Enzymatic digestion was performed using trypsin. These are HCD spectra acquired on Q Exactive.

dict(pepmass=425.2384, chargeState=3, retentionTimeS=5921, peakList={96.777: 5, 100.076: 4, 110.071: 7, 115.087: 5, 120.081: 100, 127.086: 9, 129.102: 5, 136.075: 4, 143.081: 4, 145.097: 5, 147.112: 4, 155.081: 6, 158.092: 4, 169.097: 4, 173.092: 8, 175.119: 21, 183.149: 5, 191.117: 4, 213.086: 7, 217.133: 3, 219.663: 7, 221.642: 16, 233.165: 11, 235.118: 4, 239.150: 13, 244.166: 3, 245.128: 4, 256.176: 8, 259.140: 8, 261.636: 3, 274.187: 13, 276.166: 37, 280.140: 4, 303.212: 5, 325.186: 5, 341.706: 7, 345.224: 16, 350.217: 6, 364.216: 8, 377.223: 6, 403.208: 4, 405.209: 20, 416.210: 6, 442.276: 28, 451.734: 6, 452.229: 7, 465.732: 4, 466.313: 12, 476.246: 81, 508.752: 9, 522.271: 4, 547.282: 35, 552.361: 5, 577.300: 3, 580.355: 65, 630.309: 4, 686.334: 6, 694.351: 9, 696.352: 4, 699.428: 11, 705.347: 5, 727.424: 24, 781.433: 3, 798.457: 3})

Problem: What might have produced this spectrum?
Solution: VRPINFAAETR (prob. 99%)

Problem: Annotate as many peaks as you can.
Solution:
| m/z | ion |
|---|---|
| 115.09 | internal AA-CO |
| 120.08 | b2-NH3²⁺ |
| 143.08 | internal AA |
| 158.09 | y1-NH3 |
| 175.12 | y1 |
| 239.15 | b2-NH3 |
| 256.18 | b2 |
| 259.14 | y2-NH3 |
| 276.17 | y2 |
| 325.19 | internal PIN |
| 364.22 | b6²⁺ |
| 405.21 | y3 |
| 466.31 | b4 |
| 476.25 | y4 |
| 547.28 | y5 |
| 552.36 | a5 |
| 580.36 | b5 |
| 694.35 | y6 |
| 699.43 | a6 |
| 727.42 | b6 |
| 781.43 | b7-NH3 |
| 798.46 | b7 |

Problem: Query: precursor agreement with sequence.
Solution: A theoretical m/z of 425.2386 puts the error at -0.4 ppm.